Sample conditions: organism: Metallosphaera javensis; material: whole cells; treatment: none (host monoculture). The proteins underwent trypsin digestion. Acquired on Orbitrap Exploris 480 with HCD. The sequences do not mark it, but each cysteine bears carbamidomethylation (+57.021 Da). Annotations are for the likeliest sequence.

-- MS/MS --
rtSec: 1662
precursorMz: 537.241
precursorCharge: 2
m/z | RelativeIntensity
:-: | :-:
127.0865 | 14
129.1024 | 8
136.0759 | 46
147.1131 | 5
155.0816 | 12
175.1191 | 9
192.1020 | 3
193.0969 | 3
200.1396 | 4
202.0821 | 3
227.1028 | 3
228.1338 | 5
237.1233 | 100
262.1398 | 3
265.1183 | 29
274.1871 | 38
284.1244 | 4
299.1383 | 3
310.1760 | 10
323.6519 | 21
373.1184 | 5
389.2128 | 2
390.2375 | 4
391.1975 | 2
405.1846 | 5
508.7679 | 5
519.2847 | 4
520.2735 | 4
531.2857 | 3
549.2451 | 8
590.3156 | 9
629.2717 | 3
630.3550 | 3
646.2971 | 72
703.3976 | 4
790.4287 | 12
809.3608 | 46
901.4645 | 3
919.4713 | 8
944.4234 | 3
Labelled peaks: 136.08 [imm Y], 175.12 [y1], 237.12 [a2], 265.12 [b2], 274.19 [y2], 323.65 [y5++], 373.12 [int PCD], 389.21 [y3], 405.18 [y6++], 549.25 [y4], 629.27 [y5-NH3], 646.30 [y5], 809.36 [y6]
Top hit: TYYPCDVR
Conf.: 0.99
Bond coverage: 6 of 7; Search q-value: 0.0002